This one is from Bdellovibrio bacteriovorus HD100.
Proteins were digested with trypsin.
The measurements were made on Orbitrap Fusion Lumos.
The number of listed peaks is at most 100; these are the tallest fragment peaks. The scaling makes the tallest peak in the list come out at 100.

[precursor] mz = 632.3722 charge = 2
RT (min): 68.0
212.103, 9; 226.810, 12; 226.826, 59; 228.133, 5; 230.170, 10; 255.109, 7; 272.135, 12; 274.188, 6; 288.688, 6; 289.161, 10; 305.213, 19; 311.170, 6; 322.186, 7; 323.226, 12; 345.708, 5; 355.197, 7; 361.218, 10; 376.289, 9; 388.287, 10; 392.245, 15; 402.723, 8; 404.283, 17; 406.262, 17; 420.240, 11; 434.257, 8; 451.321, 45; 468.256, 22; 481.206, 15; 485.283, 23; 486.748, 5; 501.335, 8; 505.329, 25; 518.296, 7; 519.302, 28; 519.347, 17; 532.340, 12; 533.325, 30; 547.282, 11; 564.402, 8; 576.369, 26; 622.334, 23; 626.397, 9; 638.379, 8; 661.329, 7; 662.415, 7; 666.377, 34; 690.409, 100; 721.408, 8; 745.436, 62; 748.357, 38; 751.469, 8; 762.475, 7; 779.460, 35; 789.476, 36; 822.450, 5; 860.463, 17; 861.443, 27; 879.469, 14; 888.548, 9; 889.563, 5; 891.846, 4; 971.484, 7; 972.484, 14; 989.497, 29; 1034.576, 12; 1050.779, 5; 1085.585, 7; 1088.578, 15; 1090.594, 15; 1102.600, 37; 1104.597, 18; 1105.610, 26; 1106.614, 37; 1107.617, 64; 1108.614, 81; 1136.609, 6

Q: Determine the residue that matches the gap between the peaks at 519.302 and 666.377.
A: The observed gap, 147.075, agrees with the residue mass of phenylalanine (F), 147.068.

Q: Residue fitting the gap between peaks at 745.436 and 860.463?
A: Gap 115.027: aspartate (D), residue mass 115.027.

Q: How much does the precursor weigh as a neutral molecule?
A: In daltons, 1262.730, from (m/z − 1.00728) × 2.

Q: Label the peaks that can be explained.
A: 289.16 (y2 +NR), 485.28 (y4 +PV), 745.44 (y6 +FI), 860.46 (y7 +D), 404.28 (b1 +[TMTpro]-V), 519.30 (b2 +D), 666.38 (b3 +F), 779.46 (b4 +I), 272.14 (y2-NH3), 468.26 (y4-NH3), 376.29 (a1), 638.38 (a3), 751.47 (a4), 305.21 (whole tag)

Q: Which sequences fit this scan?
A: [TMTpro]-VDFIPVNR (very likely, 95%)

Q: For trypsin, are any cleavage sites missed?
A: Zero.

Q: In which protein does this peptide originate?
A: cysteine desulfurase (sufS, Q6MLR8), residues 129 to 136.

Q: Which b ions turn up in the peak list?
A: b1, b2, b3 and b4.